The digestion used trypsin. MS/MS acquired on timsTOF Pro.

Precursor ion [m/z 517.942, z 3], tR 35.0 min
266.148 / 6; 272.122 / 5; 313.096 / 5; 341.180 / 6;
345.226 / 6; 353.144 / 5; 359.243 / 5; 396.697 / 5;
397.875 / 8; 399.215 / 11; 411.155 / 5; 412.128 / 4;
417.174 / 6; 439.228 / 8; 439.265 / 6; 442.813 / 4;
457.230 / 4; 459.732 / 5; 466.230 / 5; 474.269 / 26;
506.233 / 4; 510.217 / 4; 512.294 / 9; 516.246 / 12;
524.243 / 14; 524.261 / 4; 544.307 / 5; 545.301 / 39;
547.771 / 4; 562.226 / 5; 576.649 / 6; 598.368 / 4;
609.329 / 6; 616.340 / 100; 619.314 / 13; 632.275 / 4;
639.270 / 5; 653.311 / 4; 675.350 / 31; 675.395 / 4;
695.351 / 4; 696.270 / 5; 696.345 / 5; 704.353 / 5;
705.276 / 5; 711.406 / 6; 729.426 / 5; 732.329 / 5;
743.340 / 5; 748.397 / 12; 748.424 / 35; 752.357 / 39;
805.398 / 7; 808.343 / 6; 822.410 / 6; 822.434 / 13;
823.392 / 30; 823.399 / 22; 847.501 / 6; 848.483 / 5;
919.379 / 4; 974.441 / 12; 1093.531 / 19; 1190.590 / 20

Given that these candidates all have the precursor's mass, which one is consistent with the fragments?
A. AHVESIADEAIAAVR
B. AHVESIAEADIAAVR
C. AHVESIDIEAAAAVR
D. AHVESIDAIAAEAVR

Candidate D, AHVESIDAIAAEAVR. Match counts for b and y ions: 4 for A, 2 for B, 3 for C and 8 for D.

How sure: 0.99
Fragment assignments: {"y6": 616.340, "b7": 752.357, "y5": 545.301, "b8": 823.392, "y4": 474.269, "b5": 524.243, "b6-H2O": 619.314, "b8-H2O": 805.398, "y3": 345.226, "y7-H2O": 711.406, "AAE internal": 272.122, "b9-H2O++": 459.732, "y7": 729.426, "b5-H2O": 506.233}